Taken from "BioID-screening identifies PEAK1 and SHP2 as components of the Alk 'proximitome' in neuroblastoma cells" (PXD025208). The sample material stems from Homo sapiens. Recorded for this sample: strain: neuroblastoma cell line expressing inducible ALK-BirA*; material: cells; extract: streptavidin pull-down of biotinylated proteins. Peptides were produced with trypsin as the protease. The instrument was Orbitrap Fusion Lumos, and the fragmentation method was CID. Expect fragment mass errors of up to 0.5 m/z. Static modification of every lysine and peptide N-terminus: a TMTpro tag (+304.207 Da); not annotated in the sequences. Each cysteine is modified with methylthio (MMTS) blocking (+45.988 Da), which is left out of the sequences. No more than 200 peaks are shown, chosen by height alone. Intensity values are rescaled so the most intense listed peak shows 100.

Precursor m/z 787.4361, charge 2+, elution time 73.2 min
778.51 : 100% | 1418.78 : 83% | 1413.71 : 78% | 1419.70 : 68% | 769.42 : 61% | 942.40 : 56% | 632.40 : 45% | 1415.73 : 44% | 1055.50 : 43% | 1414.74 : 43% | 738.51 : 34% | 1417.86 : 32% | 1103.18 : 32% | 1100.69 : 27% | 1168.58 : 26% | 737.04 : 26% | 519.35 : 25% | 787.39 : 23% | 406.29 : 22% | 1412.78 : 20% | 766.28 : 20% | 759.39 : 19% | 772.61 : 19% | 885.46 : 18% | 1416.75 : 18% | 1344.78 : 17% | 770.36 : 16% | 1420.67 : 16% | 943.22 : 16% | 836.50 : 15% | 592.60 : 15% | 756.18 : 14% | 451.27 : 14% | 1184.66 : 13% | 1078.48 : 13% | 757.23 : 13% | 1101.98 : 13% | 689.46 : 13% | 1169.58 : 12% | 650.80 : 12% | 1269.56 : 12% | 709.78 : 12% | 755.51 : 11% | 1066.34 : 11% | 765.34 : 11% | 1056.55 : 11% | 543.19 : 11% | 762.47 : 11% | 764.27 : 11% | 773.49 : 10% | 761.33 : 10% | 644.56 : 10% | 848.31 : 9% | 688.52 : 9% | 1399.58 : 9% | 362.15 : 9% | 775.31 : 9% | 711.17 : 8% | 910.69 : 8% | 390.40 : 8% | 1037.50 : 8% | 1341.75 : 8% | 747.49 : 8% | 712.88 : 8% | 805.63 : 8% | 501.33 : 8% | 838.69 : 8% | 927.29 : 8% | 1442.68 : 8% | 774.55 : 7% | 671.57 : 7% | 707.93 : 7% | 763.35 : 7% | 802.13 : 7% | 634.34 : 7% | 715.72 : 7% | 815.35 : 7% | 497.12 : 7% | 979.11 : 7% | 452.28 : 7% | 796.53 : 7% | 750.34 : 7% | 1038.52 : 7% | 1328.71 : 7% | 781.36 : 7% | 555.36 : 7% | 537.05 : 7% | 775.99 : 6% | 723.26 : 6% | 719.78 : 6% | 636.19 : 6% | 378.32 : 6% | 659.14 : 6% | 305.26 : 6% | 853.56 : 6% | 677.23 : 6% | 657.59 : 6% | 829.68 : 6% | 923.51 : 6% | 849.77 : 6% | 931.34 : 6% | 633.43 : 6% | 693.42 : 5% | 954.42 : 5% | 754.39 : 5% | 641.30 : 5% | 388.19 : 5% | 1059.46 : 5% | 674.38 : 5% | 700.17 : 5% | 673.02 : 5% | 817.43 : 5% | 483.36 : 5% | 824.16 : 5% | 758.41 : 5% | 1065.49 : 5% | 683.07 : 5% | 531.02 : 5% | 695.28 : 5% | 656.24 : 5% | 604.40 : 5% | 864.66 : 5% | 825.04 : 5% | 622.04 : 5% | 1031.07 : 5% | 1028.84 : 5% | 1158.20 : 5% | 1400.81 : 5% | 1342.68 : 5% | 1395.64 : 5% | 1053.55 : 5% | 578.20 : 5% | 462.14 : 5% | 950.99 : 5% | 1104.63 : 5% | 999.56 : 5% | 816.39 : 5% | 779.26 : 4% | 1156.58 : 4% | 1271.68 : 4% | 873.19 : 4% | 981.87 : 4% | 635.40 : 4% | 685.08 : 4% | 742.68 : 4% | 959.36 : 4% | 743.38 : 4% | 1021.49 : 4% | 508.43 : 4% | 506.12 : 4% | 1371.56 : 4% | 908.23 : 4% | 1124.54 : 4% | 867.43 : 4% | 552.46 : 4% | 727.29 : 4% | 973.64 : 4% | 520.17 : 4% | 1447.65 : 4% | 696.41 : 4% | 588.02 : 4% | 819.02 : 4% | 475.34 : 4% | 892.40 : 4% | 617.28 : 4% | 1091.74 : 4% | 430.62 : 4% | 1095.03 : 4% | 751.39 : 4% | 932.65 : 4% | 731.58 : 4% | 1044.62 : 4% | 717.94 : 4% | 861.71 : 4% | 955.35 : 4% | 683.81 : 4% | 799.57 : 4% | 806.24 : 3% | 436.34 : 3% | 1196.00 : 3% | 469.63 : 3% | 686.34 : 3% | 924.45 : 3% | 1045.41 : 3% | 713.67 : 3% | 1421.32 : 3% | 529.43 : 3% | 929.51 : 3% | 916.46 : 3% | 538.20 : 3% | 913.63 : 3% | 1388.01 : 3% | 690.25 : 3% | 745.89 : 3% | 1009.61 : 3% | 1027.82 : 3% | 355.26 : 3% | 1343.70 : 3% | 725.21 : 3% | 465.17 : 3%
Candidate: TIIGFSNFSQR
Confidence: near certain, 99%
Close rivals: none close
Theoretical neutral mass: 1572.8585 Da
Precursor mass error: -0.5 ppm
Intensity explained: 24%
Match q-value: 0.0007
Ions assigned:
378.32 → a1
406.29 → b1
501.33 → b2-H2O
519.35 → b2
604.40 → a3
632.40 → b3
633.43 → b3 iso1
689.46 → b4
738.51 → y6
778.51 → prec-H2O^2
836.50 → b5
867.43 → y7-H2O
885.46 → y7
923.51 → b6
942.40 → y8
943.22 → y8 iso1
1037.50 → b7 or y9-H2O
1055.50 → y9
1056.55 → y9 iso1
1168.58 → y10
1169.58 → y10 iso1
1184.66 → b8
1271.68 → b9